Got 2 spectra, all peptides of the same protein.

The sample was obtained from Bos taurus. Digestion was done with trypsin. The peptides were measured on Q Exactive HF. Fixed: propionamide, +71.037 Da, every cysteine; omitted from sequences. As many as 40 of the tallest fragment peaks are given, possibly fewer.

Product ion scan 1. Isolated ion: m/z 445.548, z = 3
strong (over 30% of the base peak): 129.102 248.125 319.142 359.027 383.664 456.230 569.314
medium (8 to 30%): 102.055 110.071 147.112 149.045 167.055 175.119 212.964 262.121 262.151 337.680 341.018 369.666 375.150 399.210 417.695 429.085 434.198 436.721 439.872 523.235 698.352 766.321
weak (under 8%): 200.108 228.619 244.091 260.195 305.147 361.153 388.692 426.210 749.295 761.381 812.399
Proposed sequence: DRNHNEIGHSR (99%)
Ions assigned: 102.055 immonium E; 110.071 immonium H; 175.119 y1; 200.108 y3 2+; 228.619 y4 2+; 244.091 NE internal; 262.121 b4 2+; 262.151 y2; 319.142 b5 2+; 375.150 b6-NH3 2+; 383.664 b6 2+; 399.210 y3; 439.872 parent-NH3 3+; 456.230 y4; 523.235 b4; 569.314 y5; 698.352 y6; 749.295 b6-NH3; 766.321 b6; 812.399 y7

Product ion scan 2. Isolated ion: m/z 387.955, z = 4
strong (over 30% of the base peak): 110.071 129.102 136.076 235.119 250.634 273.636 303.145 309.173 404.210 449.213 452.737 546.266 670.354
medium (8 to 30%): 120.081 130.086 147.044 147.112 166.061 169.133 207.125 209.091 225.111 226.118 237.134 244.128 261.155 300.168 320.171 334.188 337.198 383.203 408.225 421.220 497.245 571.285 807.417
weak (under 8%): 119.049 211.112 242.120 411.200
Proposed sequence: YREPVPHVYFNK (99%)
Ions assigned: 110.071 immonium H; 120.081 immonium F; 129.102 y1-H2O; 130.086 y1-NH3; 136.076 immonium Y; 147.112 y1; 207.125 PH-CO internal; 225.111 b3 2+; 235.119 PH internal; 237.134 HV internal; 244.128 y2-NH3; 261.155 y2; 273.636 b4 2+; 303.145 b2-NH3; 320.171 b2; 334.188 VPH internal; 383.203 REP internal; 404.210 y6 2+; 408.225 y3; 421.220 a3; 449.213 b3; 452.737 y7 2+; 546.266 b4; 571.285 y4; 670.354 y5; 807.417 y6

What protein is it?
Sideroflexin-2 (SFXN2, Q5EA43).

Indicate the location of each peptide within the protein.
DRNHNEIGHSR (208-218), YREPVPHVYFNK (309-320).

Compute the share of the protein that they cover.
23 out of 322 residues (7%).